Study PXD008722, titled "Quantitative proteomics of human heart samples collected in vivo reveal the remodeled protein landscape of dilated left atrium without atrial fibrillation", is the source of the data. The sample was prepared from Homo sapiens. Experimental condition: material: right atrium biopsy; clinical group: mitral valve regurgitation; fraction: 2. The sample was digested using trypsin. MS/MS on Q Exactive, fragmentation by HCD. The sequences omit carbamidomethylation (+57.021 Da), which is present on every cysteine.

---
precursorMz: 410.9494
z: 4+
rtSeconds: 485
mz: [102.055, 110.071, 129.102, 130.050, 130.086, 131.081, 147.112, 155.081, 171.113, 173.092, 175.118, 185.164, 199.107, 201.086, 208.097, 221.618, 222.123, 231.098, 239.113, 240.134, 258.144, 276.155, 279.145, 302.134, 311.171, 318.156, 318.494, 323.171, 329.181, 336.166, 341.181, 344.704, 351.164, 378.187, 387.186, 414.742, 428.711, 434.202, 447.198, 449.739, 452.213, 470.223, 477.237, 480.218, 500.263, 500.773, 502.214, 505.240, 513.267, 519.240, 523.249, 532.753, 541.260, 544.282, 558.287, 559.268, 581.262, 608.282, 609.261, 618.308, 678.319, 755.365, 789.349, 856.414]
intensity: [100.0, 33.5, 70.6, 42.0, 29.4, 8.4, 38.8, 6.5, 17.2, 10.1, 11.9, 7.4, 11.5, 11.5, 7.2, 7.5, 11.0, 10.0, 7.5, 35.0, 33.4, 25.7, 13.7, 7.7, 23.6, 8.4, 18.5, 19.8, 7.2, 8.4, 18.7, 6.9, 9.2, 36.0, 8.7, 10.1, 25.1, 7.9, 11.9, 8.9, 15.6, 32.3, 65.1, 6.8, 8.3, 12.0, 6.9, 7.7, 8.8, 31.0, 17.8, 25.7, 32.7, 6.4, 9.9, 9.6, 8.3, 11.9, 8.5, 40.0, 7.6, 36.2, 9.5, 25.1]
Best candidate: EKTEAEPTHVNEEK
P(correct): 99%
Mods: none
Chemical formula: C68H109N19O28
Precursor error: -0.3 ppm
Explained intensity: 72%
Protein: A-kinase anchor protein 12 (AKAP12, Q02952)
Location: 1344-1357
Neutral mass: 1639.768 Da
Order taken from the database: E1-K2, T3-A5, N11-E12
Fragment matches:
ion	m/z
a1	102.055
imm(H)	110.071
y1-H2O	129.102
y1-NH3	130.086
y1	147.112
internal PT-CO	171.113
internal EA-CO	173.092
internal PT	199.107
internal EA	201.086
internal TE	231.098
internal TH	239.113
b2-H2O	240.134
b2	258.144
y2	276.155
internal TEA	302.134
internal PTH-H2O	318.156
y8^3+	318.494
internal PTH	336.166
b3-H2O	341.181
y6^2+	378.187
y3-H2O	387.186
y7^2+	428.711
b4-H2O	470.223
y8^2+	477.237
internal HVNE	480.218
y4-NH3	502.214
y4	519.240
y9-H2O^2+	532.753
b5-H2O	541.260
b5	559.268
y5	618.308
internal PTHVNE	678.319
y6	755.365
y7	856.414